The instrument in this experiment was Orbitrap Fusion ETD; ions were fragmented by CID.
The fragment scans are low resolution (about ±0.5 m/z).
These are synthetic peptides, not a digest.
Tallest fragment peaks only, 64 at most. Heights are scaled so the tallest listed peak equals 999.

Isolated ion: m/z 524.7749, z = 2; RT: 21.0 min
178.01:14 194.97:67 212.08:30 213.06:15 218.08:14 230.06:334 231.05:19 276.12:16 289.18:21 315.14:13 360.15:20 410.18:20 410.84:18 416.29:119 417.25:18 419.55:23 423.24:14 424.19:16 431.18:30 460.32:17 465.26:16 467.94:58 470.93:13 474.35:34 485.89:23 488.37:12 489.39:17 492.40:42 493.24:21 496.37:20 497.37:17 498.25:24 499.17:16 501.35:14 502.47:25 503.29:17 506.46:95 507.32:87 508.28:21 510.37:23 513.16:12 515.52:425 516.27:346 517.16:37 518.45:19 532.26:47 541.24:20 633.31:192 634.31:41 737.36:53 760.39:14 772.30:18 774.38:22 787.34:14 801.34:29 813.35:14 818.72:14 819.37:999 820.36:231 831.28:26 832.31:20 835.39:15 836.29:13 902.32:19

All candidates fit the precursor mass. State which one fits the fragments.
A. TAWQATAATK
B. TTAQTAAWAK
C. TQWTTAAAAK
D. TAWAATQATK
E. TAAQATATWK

C; TQWTTAAAAK. b and y ion matches: 3 for A, 6 for B, 15 for C, 4 for D and 2 for E.

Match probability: 99%
Identified fragments: b2-H2O at 212.08; b2 at 230.06; y3 at 289.18; y4 at 360.15; y8++ at 410.18; b3 at 416.29; b3 isotope at 417.25; y5 at 431.18; y9++ at 474.35; p-H2O++ at 515.52; b4 at 517.16; y6 at 532.26; y7 at 633.31; y7 isotope at 634.31; y8-H2O at 801.34; y8 at 819.37; y8 isotope at 820.36; b8 at 831.28